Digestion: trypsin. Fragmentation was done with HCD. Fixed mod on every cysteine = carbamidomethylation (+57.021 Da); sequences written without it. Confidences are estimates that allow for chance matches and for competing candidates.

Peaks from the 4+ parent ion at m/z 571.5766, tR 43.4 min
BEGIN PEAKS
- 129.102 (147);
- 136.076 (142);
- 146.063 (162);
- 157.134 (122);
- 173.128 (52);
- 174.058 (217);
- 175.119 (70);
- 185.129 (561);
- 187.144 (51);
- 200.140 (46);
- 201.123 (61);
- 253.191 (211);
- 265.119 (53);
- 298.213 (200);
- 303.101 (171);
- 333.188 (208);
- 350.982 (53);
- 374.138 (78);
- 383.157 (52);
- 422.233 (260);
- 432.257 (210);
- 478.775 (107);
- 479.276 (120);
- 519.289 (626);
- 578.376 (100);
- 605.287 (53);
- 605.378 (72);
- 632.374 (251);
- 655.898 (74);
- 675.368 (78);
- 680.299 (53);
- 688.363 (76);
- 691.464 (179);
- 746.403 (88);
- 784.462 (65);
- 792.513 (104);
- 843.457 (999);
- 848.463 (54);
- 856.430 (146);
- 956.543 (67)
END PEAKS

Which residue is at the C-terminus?
R, that is, arginine.

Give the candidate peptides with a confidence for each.
[Acetyl]-MEAKTLGTVTPRKPVLSVSAR, near certain

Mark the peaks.
146.063 a1 | 174.058 b1 | 175.119 y1 | 303.101 b2 | 333.188 y3 | 374.138 b3 | 432.257 y4 | 519.289 y5 | 578.376 int. PRKPV | 605.378 y11++ | 632.374 y6 | 655.898 y12++ | 691.464 int. PRKPVL | 784.462 y15++ | 856.430 b8-H2O

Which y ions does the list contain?
y1, y3, y4, y5, y6, y11, y12 and y15.

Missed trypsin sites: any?
2, C-terminal to K4 and R12.

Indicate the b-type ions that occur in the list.
b1, b2 and b3.

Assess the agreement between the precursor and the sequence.
Calculation gives m/z 571.5768, hence an error of -0.3 ppm.